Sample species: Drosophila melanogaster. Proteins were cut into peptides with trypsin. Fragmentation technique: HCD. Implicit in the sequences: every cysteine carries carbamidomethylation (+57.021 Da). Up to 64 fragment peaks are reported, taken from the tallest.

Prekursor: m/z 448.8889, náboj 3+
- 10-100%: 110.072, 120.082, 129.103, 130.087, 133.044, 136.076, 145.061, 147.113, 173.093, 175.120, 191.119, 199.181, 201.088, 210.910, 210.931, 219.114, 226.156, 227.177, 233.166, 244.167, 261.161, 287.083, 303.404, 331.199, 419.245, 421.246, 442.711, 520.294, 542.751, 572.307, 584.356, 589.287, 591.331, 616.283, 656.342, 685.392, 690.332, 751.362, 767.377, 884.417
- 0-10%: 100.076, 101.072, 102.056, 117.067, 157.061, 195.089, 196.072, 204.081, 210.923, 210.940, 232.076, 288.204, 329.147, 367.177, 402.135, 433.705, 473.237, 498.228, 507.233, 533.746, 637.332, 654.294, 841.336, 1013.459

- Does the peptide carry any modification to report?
  The answer is no.

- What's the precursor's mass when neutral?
  The calculation (m/z − 1.00728) × 3 returns 1343.645 Da.

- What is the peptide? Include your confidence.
  LFAEGHTEESPK
Estimated confidence: 99%

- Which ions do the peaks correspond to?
  102.056 = imm(E), 110.072 = imm(H), 120.082 = imm(F), 129.103 = y1-H2O, 130.087 = y1-NH3, 147.113 = y1, 226.156 = y2-H2O, 233.166 = a2, 244.167 = y2, 261.161 = b2, 331.199 = y3, 433.705 = y8-H2O(2+), 442.711 = y8(2+), 498.228 = y9-H2O(2+), 507.233 = y9(2+), 533.746 = y10-H2O(2+), 542.751 = y10(2+), 589.287 = y5, 616.283 = y11(2+), 690.332 = y6, 884.417 = y8, 1013.459 = y9
Likely co-fragmented peptide: GSCATMLR, charge 2, m/z 448.21; its peaks: 145.061 = b2, 175.120 = y1, 288.204 = y2, 419.245 = y3, 520.294 = y4, 591.331 = y5, 751.362 = y6